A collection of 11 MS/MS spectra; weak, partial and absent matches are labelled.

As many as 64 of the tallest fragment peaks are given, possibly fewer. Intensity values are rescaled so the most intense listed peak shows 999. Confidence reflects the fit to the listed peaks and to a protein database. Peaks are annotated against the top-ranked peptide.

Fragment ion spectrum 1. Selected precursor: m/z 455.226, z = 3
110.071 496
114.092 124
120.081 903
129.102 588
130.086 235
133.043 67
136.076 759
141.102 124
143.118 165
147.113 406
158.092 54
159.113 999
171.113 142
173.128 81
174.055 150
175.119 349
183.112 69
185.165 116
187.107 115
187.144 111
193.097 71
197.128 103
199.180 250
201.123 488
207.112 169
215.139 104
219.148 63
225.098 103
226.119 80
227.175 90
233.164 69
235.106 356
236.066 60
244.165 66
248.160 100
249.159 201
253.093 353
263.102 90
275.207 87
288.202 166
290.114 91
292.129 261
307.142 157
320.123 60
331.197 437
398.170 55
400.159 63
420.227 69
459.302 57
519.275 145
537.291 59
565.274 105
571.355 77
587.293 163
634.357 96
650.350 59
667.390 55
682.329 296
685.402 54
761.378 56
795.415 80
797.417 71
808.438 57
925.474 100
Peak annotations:
147.11: y(1) +K
248.16: y(2) +T
650.35: y(5) +AW[+31.9898]L
925.47: y(7) +FQ
187.11: b(2) +SV
129.10: y(1)-H2O
130.09: y(1)-NH3
761.38: y(6)-NH3
159.11: a(2)
400.16: internal DHF
110.07: imm(H)
120.08: imm(F)
Best candidate: SVDHFQAW[+31.9898]LTK [favoured]

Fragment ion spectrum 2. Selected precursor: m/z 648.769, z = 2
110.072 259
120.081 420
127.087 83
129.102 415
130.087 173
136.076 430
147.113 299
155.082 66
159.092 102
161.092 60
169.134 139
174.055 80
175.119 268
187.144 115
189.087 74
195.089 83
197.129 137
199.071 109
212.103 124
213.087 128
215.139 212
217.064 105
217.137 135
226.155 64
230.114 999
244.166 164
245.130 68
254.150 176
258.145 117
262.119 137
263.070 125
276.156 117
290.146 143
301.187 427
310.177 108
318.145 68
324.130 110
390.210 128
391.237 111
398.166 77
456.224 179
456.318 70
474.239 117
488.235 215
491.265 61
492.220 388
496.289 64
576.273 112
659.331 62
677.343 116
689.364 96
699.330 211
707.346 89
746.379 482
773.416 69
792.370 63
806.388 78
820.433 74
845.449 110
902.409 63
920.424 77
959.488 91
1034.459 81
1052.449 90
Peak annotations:
147.11: y(1) +K
244.17: y(2) +P
301.19: y(3) +G
491.27: y(4) +W[+3.9949]
677.34: y(5) +W
806.39: y(6) +E
920.42: y(7) +N
1034.46: y(8) +N
263.07: b(2) +M[+15.9949]D
129.10: y(1)-H2O
130.09: y(1)-NH3
226.16: y(2)-H2O
474.24: y(4)-NH3
902.41: y(7)-H2O
199.07: b(2)-CH4SO
159.09: imm(W)
Best candidate: M[+15.9949]DNNEWW[+3.9949]GPK [probable]
Elemental formula: C56H77N15O19S
Monoisotopic mass: 1295.5241 Da
Cleavages seen: 8 of 9
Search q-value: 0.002

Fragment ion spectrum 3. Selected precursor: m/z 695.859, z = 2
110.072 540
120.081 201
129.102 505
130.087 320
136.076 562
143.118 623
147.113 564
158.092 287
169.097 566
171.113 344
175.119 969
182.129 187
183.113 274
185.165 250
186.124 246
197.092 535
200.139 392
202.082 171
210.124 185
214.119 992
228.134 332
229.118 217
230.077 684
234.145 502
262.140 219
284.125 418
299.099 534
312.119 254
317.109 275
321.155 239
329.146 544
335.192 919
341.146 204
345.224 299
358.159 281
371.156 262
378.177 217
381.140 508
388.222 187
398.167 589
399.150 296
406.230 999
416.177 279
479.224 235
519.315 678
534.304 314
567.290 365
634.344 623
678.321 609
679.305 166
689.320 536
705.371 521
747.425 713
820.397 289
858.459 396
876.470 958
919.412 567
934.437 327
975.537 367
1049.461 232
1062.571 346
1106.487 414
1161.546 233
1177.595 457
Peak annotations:
147.11: y(1) +K
234.15: y(2) +S
335.19: y(3) +T
406.23: y(4) +A
519.32: y(5) +I
634.34: y(6) +D
747.43: y(7) +L
876.47: y(8) +Q[+0.9840]
975.54: y(9) +V
1062.57: y(10) +S
1177.60: y(11) +D
214.12: b(2) +VN
329.15: b(3) +D
416.18: b(4) +S
129.10: y(1)-H2O
130.09: y(1)-NH3
388.22: y(4)-H2O
858.46: y(8)-H2O
197.09: b(2)-NH3
312.12: b(3)-NH3
398.17: b(4)-H2O
399.15: b(4)-NH3
186.12: a(2)
202.08: internal ND-CO
229.12: internal VQ[+0.9840]
230.08: internal ND
299.10: internal NDS-H2O
317.11: internal NDS
358.16: internal Q[+0.9840]LD
Best candidate: VNDSVQ[+0.9840]LDIATSK [secure]
Elemental formula: C58H99N15O24
Monoisotopic mass: 1389.6987 Da
Cleavages seen: 11 of 12
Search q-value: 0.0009

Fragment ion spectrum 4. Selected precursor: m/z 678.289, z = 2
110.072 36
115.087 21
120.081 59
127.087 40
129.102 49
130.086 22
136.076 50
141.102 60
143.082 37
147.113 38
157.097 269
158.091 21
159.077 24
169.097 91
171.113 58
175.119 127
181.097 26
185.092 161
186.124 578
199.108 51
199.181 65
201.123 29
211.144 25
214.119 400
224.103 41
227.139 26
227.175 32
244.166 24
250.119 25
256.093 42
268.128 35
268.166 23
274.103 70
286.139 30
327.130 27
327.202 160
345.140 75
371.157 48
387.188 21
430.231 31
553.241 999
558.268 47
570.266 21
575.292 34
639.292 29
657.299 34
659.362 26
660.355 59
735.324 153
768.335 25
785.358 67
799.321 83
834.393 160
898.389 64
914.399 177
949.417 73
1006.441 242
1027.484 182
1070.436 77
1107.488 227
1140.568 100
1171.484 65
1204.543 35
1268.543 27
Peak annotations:
175.12: y(1) +R
639.29: y(4) +W[+31.9898]VM[+15.9949]
799.32: y(5) +C[+57.0215]
898.39: y(6) +V
1070.44: y(8) +GD
1171.48: y(9) +T
1268.54: y(10) +P
185.09: b(2) +SP
286.14: b(3) +T
158.09: y(1)-NH3
575.29: y(4)-CH4SO
735.32: y(5)-CH4SO
834.39: y(6)-CH4SO
949.42: y(7)-CH4SO
1006.44: y(8)-CH4SO
1107.49: y(9)-CH4SO
1204.54: y(10)-CH4SO
268.13: b(3)-H2O
157.10: a(2)
Best candidate: SPTGDVC[+57.0215]W[+31.9898]VM[+15.9949]R [favoured]

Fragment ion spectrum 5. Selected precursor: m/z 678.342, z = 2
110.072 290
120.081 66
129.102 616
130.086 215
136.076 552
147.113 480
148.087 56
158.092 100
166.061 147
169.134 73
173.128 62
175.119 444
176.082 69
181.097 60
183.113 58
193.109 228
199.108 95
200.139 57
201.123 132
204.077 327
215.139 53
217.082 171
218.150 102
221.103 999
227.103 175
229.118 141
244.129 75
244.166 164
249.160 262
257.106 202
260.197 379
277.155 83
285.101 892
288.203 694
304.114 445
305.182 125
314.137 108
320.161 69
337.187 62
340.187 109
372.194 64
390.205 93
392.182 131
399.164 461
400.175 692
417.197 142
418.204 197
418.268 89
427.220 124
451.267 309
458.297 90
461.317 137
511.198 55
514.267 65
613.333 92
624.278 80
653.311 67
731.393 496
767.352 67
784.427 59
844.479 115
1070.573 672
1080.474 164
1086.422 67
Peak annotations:
147.11: y(1) +K
218.15: y(2) +A
305.18: y(3) +S
418.27: y(4) +L
731.39: y(7) +PSE
844.48: y(8) +I
1070.57: y(10) +PE
285.10: b(2) +M[+15.9949]H
511.20: b(4) +PE
624.28: b(5) +I
129.10: y(1)-H2O
130.09: y(1)-NH3
200.14: y(2)-H2O
201.12: y(2)-NH3
221.10: b(2)-CH4SO
257.11: a(2)
314.14: internal PSE
340.19: internal PEI
417.20: internal SELS
427.22: internal EIPS
653.31: internal PEIPSE
110.07: imm(H)
Best candidate: M[+15.9949]HPEIPSELSAK with an M+1 precursor [secure]
Elemental formula: C58H95N15O20S
Monoisotopic mass: 1353.6599 Da
Cleavages seen: 7 of 11
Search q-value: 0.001

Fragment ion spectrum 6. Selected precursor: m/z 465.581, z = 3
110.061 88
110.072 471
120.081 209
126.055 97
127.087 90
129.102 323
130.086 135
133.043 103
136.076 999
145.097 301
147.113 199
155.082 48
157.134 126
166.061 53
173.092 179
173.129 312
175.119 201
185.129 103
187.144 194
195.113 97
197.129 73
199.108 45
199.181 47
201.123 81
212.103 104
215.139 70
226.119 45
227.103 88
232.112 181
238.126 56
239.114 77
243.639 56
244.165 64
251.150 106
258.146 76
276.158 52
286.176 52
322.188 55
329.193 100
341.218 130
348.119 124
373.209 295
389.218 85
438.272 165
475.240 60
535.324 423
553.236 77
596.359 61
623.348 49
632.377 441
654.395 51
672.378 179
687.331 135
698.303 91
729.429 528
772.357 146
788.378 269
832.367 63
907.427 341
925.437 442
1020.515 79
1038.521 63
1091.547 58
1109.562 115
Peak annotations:
147.11: y(1) +K
276.16: y(2) +E
373.21: y(3) +P
687.33: y(6) +GQE
788.38: y(7) +T
925.44: y(8) +H
1038.52: y(9) +I
1109.56: y(10) +A
173.09: b(2) +AT
286.18: b(3) +I
129.10: y(1)-H2O
130.09: y(1)-NH3
258.15: y(2)-H2O
907.43: y(8)-H2O
1020.52: y(9)-H2O
1091.55: y(10)-H2O
155.08: b(2)-H2O
145.10: a(2)
322.19: internal AIH
110.07: imm(H)
Best candidate: ATIAIHTGQEPEK [secure]
Elemental formula: C60H99N17O21
Monoisotopic mass: 1393.7201 Da
Cleavages seen: 9 of 12
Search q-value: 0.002

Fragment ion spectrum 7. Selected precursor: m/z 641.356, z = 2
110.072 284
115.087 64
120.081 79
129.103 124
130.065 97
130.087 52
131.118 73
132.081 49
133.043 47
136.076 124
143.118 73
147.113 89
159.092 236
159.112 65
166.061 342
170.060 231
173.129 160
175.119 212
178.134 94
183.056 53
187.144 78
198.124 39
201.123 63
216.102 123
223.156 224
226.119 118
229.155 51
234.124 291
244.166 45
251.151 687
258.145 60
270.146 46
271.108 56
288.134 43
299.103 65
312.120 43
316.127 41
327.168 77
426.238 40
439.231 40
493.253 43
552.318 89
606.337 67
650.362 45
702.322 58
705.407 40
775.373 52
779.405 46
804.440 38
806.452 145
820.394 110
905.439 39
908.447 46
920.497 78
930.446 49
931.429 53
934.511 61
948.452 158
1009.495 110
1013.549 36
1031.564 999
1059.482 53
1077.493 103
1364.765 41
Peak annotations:
175.12: y(1) +R
493.25: y(4) +AGW[+3.9949]
606.34: y(5) +I
705.41: y(6) +V
806.45: y(7) +T
934.51: y(8) +Q
1031.56: y(9) +P
251.15: b(2) +LH
1013.55: y(9)-H2O
223.16: a(2)
173.13: internal TV-CO
198.12: internal PQ-CO
201.12: internal TV
226.12: internal PQ
327.17: internal PQT
426.24: internal PQTV
110.07: imm(H)
159.09: imm(W)
Best candidate: LHPQTVIAGW[+3.9949]R [probable]
Elemental formula: C58H92N18O15
Monoisotopic mass: 1280.6990 Da
Cleavages seen: 7 of 10
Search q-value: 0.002

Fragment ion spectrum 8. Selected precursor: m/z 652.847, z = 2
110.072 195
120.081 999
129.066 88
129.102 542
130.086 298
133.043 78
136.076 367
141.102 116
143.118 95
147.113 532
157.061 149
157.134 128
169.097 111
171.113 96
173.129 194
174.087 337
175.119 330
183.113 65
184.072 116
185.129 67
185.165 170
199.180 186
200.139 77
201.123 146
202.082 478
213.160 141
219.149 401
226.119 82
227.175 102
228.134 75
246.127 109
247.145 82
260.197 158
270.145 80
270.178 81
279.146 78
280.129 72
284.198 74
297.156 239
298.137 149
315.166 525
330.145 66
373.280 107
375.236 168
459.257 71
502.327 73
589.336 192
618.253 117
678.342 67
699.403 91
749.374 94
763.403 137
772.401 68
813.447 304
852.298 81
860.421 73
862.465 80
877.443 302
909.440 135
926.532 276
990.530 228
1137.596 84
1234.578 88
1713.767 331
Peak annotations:
147.11: y(1) +K
260.20: y(2) +I
373.28: y(3) +L
502.33: y(4) +E
763.40: y(6) +NM[+15.9949]
877.44: y(7) +N
990.53: y(8) +L
202.08: b(2) +NS
315.17: b(3) +L
129.10: y(1)-H2O
130.09: y(1)-NH3
699.40: y(6)-CH4SO
813.45: y(7)-CH4SO
860.42: y(7)-NH3
926.53: y(8)-CH4SO
184.07: b(2)-H2O
297.16: b(3)-H2O
298.14: b(3)-NH3
174.09: a(2)
Best candidate: NSLLNNM[+15.9949]ELIK [secure]
Elemental formula: C55H97N15O19S
Monoisotopic mass: 1303.6806 Da
Cleavages seen: 8 of 10
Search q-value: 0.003

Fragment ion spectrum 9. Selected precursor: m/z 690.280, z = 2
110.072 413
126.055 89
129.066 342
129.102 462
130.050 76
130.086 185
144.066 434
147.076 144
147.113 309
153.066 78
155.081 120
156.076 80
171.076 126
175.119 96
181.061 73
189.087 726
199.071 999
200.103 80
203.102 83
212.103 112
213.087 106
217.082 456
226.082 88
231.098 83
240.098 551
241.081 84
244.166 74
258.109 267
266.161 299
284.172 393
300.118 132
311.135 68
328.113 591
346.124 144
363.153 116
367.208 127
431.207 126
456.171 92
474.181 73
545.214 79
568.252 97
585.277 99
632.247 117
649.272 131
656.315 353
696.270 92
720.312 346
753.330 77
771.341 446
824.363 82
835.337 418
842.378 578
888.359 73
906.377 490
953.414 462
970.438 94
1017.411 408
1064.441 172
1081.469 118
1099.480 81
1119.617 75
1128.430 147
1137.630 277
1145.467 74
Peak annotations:
147.11: y(1) +K
284.17: y(2) +H
431.21: y(3) +M[+15.9949]
649.27: y(4) +W[+31.9898]
720.31: y(5) +A
835.34: y(6) +D
906.38: y(7) +A
217.08: b(2) +DT
346.12: b(3) +E
474.18: b(4) +Q
545.21: b(5) +A
129.10: y(1)-H2O
130.09: y(1)-NH3
266.16: y(2)-H2O
367.21: y(3)-CH4SO
585.28: y(4)-CH4SO
632.25: y(4)-NH3
656.32: y(5)-CH4SO
771.34: y(6)-CH4SO
842.38: y(7)-CH4SO
888.36: y(7)-H2O
970.44: y(8)-CH4SO
1017.41: y(8)-NH3
1099.48: y(9)-CH4SO
1145.47: y(9)-H2O
199.07: b(2)-H2O
328.11: b(3)-H2O
456.17: b(4)-H2O
189.09: a(2)
200.10: internal QA
203.10: internal TE-CO
213.09: internal TE-H2O
231.10: internal TE
240.10: internal EQ-H2O
258.11: internal EQ
110.07: imm(H)
Best candidate: DTEQADAW[+31.9898]M[+15.9949]HK [probable]
Elemental formula: C56H82N16O23S
Monoisotopic mass: 1378.5459 Da
Cleavages seen: 9 of 10
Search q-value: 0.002

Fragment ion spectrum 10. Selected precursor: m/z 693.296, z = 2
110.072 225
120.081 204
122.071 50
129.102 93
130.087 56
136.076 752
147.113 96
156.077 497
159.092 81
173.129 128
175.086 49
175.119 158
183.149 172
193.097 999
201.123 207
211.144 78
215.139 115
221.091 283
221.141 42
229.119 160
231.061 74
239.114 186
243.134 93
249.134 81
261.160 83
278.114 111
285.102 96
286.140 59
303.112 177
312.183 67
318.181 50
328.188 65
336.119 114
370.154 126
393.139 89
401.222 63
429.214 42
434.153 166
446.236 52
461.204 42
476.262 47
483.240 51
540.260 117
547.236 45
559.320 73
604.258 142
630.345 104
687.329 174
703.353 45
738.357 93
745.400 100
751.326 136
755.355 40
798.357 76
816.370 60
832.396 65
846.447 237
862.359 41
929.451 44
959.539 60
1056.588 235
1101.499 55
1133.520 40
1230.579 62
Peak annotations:
156.08: y(1) +H
303.11: y(2) +M[+15.9949]
434.15: y(3) +M
547.24: y(4) +L
604.26: y(5) +G
751.33: y(6) +F
221.09: b(2) +GY
278.11: b(3) +G
393.14: b(4) +D
239.11: y(2)-CH4SO
285.10: y(2)-H2O
370.15: y(3)-CH4SO
483.24: y(4)-CH4SO
540.26: y(5)-CH4SO
687.33: y(6)-CH4SO
816.37: y(7)-CH4SO
862.36: y(7)-H2O
929.45: y(8)-CH4SO
1101.50: y(10)-CH4SO
193.10: a(2)
201.12: internal DL-CO
215.14: internal LE-CO
229.12: internal DL
243.13: internal LE
286.14: internal GDL
318.18: internal FGL
336.12: internal YGD
110.07: imm(H)
120.08: imm(F)
136.08: imm(Y)
Best candidate: GYGDLEFGLMM[+15.9949]H [secure]
Elemental formula: C61H88N14O19S2
Monoisotopic mass: 1384.5792 Da
Cleavages seen: 9 of 11
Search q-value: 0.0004

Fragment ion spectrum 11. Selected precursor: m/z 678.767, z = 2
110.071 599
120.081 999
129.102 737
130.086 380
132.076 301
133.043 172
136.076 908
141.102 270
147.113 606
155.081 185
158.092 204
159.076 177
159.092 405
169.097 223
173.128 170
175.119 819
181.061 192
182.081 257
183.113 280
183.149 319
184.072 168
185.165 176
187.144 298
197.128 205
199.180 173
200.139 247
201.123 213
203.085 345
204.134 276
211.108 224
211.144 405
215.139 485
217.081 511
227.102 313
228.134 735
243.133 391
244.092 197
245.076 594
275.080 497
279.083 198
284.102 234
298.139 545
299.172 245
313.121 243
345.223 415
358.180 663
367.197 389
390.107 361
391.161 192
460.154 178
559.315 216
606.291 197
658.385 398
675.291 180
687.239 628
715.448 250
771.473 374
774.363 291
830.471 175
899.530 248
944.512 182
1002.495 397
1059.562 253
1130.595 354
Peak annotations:
182.08: y(1) +Y
313.12: y(2) +M
460.15: y(3) +M[+15.9949]
275.08: b(2) +NC[+57.0215]
390.11: b(3) +D
687.24: b(6) +PEA
606.29: y(5)-CH4SO
133.04: imm(C(cam))
136.08: imm(Y)
Best candidate: NC[+57.0215]DPEAPLM[+15.9949]MY [favoured]

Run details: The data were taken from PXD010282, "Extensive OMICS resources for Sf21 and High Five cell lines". The study covers Spodoptera frugiperda and Trichoplusia ni. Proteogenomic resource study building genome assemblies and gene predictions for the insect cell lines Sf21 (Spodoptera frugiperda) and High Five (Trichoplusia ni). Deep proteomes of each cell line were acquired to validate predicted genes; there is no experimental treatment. The proteins had been digested by trypsin. Fragment peaks have been charge-reduced to 1+ wherever their charge could be determined.